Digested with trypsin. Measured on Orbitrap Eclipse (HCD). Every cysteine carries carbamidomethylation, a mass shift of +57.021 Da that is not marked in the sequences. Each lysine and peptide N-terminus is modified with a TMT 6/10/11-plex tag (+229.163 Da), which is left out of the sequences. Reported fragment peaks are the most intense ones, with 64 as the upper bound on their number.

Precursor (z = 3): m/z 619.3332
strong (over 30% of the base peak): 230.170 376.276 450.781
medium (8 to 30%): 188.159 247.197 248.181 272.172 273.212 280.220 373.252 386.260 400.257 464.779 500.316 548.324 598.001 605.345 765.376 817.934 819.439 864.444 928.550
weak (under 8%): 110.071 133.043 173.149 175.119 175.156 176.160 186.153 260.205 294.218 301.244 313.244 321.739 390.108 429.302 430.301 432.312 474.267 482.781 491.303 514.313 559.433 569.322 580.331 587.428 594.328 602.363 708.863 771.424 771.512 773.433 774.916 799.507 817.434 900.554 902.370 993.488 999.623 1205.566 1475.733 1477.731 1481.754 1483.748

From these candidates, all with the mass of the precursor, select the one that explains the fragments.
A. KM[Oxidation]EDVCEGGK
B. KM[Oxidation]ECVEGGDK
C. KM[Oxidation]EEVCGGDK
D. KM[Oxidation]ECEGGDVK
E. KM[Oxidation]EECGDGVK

Candidate C.

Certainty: firm, 99%
Peak assignments:
mz,ion
133.043,Imm-C(cam)
230.170,tag ion
294.218,b1++
376.276,y1
390.108,internal-CGGD
491.303,y2
548.324,y3
559.433,a1
587.428,b1
598.001,precursor-CH4SO+++
605.345,y4
765.376,y5
799.507,b3-CH4SO
864.444,y6
928.550,b4-CH4SO
993.488,y7
1205.566,y9-CH4SO